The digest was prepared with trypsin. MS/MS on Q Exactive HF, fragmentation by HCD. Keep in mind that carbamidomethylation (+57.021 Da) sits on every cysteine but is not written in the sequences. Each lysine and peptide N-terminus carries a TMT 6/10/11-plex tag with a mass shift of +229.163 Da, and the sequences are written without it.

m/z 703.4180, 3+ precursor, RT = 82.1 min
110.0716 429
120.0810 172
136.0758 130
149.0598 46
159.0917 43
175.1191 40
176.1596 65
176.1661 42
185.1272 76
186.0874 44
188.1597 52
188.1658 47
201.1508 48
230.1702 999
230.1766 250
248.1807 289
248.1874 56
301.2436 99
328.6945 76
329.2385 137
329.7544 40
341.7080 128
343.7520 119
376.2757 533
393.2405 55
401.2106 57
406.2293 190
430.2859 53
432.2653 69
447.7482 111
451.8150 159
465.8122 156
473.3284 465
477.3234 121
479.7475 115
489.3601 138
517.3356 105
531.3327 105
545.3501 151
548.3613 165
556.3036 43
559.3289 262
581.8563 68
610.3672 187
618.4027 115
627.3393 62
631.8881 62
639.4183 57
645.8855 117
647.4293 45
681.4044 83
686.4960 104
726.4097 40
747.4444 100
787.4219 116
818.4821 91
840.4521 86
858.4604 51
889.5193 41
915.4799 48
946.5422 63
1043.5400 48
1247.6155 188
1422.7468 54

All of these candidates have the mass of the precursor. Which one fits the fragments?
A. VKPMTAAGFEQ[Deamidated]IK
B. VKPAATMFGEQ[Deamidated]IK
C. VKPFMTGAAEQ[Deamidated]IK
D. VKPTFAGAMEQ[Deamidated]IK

VKPFMTGAAEQ[Deamidated]IK (C). Tally of matched b and y ions: 9 for A, 9 for B, 17 for C and 9 for D.

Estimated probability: 99%
Fragment annotation:
ion	m/z
imm. F	120.0810
intact tag	230.1702
a1+	301.2436
b1+	329.2385
b2++	343.7520
y1+	376.2757
b4++	465.8122
y2+	489.3601
b5++	531.3327
b6++	581.8563
b7++	610.3672
y3+	618.4027
b8++	645.8855
b9++	681.4044
b2+	686.4960
y4+	747.4444
y5+	818.4821
y6+	889.5193
y7+	946.5422
y11+	1422.7468